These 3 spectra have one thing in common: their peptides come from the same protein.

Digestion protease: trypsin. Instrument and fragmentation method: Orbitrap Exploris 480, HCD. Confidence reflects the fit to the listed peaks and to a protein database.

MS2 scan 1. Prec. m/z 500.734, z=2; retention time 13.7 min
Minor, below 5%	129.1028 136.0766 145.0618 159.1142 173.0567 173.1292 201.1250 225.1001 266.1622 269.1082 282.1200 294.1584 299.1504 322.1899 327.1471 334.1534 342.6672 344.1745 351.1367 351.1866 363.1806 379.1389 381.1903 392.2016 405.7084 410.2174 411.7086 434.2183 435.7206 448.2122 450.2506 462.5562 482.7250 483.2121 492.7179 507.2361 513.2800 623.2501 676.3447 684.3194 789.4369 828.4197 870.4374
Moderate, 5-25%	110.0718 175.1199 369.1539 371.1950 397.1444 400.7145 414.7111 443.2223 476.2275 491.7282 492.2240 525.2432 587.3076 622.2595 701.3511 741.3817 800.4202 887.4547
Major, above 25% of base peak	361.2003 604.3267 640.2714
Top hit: DGSHKDWR
Confidence: secure
Annotated peaks: y2 at 361.2003, b6 at 640.2714, y4 at 604.3267, y5^2+ at 371.1950, y7^2+ at 443.2223, imm H at 110.0718, y3 at 476.2275, y1 at 175.1199, b5 at 525.2432, parent-17^2+ at 492.2240, parent-18^2+ at 491.7282, b6-18 at 622.2595, y5 at 741.3817, y6^2+ at 414.7111, a4 at 369.1539, b4 at 397.1444, b4-18 at 379.1389, b6-17 at 623.2501, internal-HKD at 381.1903, y7-18^2+ at 434.2183, internal-SH at 225.1001, b2 at 173.0567, b5-18 at 507.2361, internal-HK at 266.1622, y2-17 at 344.1745, y6-18^2+ at 405.7084, internal-GSHK at 410.2174, y6 at 828.4197, a2 at 145.0618, internal-GSH at 282.1200

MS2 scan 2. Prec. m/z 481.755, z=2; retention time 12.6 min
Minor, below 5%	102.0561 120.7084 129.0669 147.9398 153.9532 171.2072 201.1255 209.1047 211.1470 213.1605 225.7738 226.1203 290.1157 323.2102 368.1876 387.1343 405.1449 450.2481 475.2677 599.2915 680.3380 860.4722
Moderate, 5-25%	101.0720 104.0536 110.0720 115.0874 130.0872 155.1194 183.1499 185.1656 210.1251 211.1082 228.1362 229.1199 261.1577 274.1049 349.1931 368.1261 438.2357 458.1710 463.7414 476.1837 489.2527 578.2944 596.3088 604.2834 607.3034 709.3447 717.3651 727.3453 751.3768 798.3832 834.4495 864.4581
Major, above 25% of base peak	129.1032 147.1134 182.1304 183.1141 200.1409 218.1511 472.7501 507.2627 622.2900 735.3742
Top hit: QVIDGTMAK
Confidence: secure
Annotated peaks: y6 at 622.2900, parent-18^2+ at 472.7501, y7 at 735.3742, y5 at 507.2627, a2 at 200.1409, y1-18 at 129.1032, y1 at 147.1134, y2 at 218.1511, b2-18 at 210.1251, b2 at 228.1362, y3 at 349.1931, y1-17 at 130.0872, b6-18 at 596.3088, b7-18 at 727.3453, a1 at 101.0720, internal-ID at 229.1199, y6-18 at 604.2834, imm M at 104.0536, b8-18 at 798.3832, internal-VI-28 at 185.1656, b4-18 at 438.2357, b2-17 at 211.1082, y5-18 at 489.2527, internal-DGT at 274.1049, y7-18 at 717.3651, y8 at 834.4495, y2-17 at 201.1255, b3-18 at 323.2102, y7^2+ at 368.1876, internal-DGTM at 405.1449, internal-VI at 213.1605

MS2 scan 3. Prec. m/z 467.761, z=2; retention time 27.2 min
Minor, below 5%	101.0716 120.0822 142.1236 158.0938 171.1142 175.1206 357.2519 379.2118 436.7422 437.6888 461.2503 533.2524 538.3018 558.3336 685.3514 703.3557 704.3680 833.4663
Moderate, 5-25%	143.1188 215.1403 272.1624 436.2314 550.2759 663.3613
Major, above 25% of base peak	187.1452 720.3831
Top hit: TIGINGFGR
Confidence: secure
Annotated peaks: y7 at 720.3831, a2 at 187.1452, y5 at 550.2759, b2 at 215.1403, b3 at 272.1624, internal-IG-28 at 143.1188, y4 at 436.2314, y6 at 663.3613, y7-17 at 703.3557, y5-17 at 533.2524, y1 at 175.1206, internal-IG at 171.1142, b6-18 at 538.3018, y8 at 833.4663, y1-17 at 158.0938, y3 at 379.2118, imm F at 120.0822

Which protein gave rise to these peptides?
Glyceraldehyde-3-phosphate dehydrogenase (gap, A0A4P6HKA0, Solidesulfovibrio carbinolicus).

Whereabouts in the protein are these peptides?
TIGINGFGR (4-12), DGSHKDWR (187-194), QVIDGTMAK (294-302).

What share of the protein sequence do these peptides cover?
8% coverage, from 26 of 327 residues.